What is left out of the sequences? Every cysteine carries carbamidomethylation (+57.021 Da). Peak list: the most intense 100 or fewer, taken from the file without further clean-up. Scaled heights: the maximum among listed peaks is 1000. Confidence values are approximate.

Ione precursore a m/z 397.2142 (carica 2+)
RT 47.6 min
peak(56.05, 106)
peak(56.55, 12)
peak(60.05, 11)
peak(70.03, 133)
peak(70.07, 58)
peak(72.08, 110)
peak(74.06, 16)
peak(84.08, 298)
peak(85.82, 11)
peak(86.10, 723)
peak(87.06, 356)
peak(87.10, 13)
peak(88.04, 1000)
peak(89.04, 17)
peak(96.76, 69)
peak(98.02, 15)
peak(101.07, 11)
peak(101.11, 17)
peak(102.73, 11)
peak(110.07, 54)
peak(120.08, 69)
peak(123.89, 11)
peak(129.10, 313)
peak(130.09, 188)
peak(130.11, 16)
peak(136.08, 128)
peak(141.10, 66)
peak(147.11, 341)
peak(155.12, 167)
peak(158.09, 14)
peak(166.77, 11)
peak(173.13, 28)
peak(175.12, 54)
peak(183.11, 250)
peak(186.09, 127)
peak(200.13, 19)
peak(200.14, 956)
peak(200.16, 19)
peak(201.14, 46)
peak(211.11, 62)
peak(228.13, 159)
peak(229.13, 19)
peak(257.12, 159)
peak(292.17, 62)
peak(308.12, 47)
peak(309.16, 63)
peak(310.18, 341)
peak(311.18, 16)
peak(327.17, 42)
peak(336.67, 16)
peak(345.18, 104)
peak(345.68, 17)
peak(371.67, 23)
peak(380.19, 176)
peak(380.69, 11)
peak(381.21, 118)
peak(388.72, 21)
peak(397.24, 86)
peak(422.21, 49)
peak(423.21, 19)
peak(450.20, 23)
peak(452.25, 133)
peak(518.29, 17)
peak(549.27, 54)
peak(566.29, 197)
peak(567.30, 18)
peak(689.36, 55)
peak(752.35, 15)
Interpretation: NLNAAYK, 99%
Modified residues: none; Formula: C35H56N10O11; Theoretical neutral mass: 792.4130 Da; Matched intensity: 61%; Bond coverage: 5 of 6; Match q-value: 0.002; Protein match: Metallo-beta-lactamase domain-containing protein (TRIADDRAFT_37642, B3RTI2)
Peak identities: 147.11 y1; 310.18 y2; 381.21 y3; 452.25 y4; 566.29 y5; 228.13 b2; 129.10 y1-H2O; 130.09 y1-NH3; 292.17 y2-H2O; 549.27 y5-NH3; 211.11 b2-NH3; 87.06 a1; 200.14 a2; 158.09 int(NA-CO); 186.09 int(NA); 257.12 int(NAA); 84.08 imm. K-NH3; 86.10 imm. L/I; 101.11 imm. K; 136.08 imm. Y; 87.10 imm. L/I M+1; 130.11 y1-H2O M+1; 201.14 a2 M+1; 311.18 y2 M+1

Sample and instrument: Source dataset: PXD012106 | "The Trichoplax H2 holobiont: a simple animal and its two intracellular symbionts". Derived from Trichoplax sp. H2. Experimental condition: material: whole animals. Enzymatic digestion was performed using trypsin. These are HCD spectra acquired on Q Exactive.